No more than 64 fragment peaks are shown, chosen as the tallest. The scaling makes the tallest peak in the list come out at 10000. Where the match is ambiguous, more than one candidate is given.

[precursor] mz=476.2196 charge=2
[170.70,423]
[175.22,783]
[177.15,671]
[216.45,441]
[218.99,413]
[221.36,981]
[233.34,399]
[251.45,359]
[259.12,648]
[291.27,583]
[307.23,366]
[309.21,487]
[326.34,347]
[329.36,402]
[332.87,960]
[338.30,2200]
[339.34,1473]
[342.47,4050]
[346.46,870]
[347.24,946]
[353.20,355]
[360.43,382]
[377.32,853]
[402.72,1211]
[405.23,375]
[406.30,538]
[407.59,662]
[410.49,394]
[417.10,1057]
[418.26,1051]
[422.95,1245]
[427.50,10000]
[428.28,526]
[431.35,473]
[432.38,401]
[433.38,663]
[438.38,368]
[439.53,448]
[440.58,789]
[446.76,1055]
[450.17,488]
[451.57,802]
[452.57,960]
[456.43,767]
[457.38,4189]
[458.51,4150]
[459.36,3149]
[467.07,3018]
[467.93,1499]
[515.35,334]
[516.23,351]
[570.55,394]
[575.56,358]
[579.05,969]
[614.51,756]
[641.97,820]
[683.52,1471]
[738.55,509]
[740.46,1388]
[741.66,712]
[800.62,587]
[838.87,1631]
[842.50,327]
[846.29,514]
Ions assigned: 175.22 y1+, 683.52 y5-H3PO4+, 342.47 y5-H3PO4++, 740.46 y6-H3PO4+, 516.23 b5-H3PO4+, 338.30 y2+ or b3+, 427.50 precursor-H3PO4++, 467.07 precursor-H2O++, 741.66 y6-H3PO4+ 13C
ID: IGS(+79.97)YIYR [99%]
Modifications: phosphorylation on S3 | Formula: C41H63N10O14P | Precursor error: -1.7 ppm | Matched intensity: 34% | Bonds covered: 1 of 6 | Neutral mass: 950.425 Da | Residues the ladder does not order: I1-Y6

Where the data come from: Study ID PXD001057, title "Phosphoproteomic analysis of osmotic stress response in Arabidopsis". Source species: Arabidopsis thaliana. The study identifies Arabidopsis proteins whose phosphorylation changes quickly after hyperosmotic stress (5 min of 0.3 M mannitol). Discovery runs used reciprocal 15N metabolic labeling, each run mixing a treated and a control sample. SCX fractions of the soluble fraction were TiO2-enriched and analysed on an LTQ Orbitrap; targeted SRM validation was done separately. Conditions of this sample: strain: Columbia-0; genotype: wild type; time: 10 d growth, 5 min treatment; medium: modified Murashige and Skoog liquid medium with 1% sucrose; extract: soluble fraction, phosphopeptides enriched by TiO2; fraction: SCX fraction 4. Spectra from LTQ Orbitrap. Fragment tolerance: 0.5 m/z.